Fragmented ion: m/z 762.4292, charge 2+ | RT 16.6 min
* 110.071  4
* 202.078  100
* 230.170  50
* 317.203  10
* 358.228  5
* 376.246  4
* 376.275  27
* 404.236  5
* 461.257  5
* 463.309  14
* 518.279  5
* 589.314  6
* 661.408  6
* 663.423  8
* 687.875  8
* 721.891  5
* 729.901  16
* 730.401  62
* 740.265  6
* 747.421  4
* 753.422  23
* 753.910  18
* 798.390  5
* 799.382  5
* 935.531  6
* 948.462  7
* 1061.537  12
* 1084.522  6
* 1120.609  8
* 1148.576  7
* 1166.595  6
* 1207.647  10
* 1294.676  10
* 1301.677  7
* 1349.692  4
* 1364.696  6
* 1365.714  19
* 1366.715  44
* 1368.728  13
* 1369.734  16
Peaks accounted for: 230.170 (whole tag); 317.203 (b1); 376.246 (a2); 376.275 (y1); 404.236 (b2); 461.257 (b3); 463.309 (y2); 518.279 (b4); 589.314 (b5); 663.423 (y4); 753.422 (precursor-H2O^2); 753.910 (precursor-NH3^2); 935.531 (y7); 948.462 (b9); 1061.537 (b10); 1120.609 (y10); 1148.576 (b11); 1207.647 (y11)
Possible peptides:
1. [+229.1629]-SSGGASANSLSK[+229.1629]: 90%
Theoretical neutral mass: 1522.8357 Da
Precursor error: +5.4 ppm
Matched intensity: 39%
Bonds covered: 9 of 11
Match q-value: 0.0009
Protein: Insulinase family protein (EU348_15440, A0A411DQ42)
Position in protein: 117-128
Order not shown by the fragments: S6-N8

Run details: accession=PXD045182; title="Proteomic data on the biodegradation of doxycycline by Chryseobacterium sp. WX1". Origin (species): Chryseobacterium sp. P567. Experimental condition: strain: WX1; material: cells; time: 24 h; medium: doxycycline degradation medium. Proteolysis: trypsin. Spectra were acquired by HCD fragmentation; the instrument was Orbitrap Exploris 480.